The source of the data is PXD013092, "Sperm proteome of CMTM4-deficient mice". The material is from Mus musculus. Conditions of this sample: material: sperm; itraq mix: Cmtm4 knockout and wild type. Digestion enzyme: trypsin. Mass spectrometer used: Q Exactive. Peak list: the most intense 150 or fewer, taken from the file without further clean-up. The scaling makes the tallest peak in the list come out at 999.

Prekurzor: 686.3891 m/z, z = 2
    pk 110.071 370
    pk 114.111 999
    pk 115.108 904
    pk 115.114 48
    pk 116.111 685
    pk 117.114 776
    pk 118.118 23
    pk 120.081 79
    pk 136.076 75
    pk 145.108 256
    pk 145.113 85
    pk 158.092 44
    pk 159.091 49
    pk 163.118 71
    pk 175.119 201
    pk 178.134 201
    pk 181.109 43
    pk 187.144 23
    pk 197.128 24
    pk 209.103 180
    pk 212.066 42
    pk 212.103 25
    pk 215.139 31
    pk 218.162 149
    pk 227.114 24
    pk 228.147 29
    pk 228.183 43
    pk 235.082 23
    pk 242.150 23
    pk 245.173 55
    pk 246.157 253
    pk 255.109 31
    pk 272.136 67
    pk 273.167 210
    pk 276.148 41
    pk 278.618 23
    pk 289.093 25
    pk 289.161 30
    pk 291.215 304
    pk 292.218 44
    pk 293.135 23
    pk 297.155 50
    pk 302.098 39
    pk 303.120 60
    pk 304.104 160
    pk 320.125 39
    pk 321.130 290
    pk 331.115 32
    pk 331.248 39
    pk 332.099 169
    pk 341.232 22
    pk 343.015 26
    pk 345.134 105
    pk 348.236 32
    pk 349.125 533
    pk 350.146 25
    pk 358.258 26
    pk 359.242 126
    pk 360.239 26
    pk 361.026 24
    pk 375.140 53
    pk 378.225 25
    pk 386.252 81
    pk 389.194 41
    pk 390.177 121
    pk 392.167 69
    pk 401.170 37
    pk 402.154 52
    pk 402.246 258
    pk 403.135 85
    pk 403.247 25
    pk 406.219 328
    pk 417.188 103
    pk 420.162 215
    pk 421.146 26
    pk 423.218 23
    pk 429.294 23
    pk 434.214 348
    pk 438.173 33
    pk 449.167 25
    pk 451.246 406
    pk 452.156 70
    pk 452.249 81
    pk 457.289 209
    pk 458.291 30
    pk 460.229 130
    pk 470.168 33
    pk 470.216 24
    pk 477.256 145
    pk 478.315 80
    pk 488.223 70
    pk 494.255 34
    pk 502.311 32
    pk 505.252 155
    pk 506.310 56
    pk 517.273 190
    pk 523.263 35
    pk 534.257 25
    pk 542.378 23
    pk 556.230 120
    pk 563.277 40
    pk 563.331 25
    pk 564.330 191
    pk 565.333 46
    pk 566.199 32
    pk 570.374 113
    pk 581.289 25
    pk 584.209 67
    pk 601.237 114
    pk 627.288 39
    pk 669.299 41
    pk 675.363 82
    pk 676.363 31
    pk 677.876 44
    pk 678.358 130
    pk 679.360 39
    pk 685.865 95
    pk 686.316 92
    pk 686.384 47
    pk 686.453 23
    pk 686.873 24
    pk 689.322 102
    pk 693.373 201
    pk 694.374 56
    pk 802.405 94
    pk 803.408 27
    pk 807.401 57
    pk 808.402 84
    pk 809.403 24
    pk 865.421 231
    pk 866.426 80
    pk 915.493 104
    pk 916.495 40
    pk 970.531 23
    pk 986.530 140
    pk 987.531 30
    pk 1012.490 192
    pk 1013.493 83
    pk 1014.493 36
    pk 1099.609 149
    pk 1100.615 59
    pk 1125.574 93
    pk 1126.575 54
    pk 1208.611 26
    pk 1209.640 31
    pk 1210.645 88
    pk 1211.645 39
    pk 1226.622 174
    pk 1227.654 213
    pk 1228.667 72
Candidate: (itraq4)-QLALIGDDINR (almost certain, 99%)
Formula: C56[13C]3H102N17[15N]O19
Calculated monoisotopic mass: 1370.7640 Da
Backbone bonds with an ion: 9 of 10
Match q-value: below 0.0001
From protein: Bcl-2 homologous antagonist/killer (Bak1, O08734)
Residues: 75-85
Organism: Mus musculus
Measured neutral mass: 1370.764 Da
Stretches of unproven order: G6-D7
Peak identities: reporter 114.11, reporter 115.11, reporter 115.11, reporter 116.11, reporter 117.11, reporter iso1 118.12, tag ion 145.11, y1-NH3 158.09, y1 175.12, a1 245.17, y2-NH3 272.14, b1 273.17, y2 289.16, a2 358.26, b2 386.25, y3 402.25, y3 iso1 403.25, a3 429.29, b3 457.29, b3 iso1 458.29, y4 517.27, a4 542.38, b4 570.37, p-NH3^2+ 677.88, y6 689.32, y7 802.41, y7 iso1 803.41, y8 915.49, y8 iso1 916.50, b8 970.53, y9 986.53, y9 iso1 987.53, y10 1099.61, y10 iso1 1100.62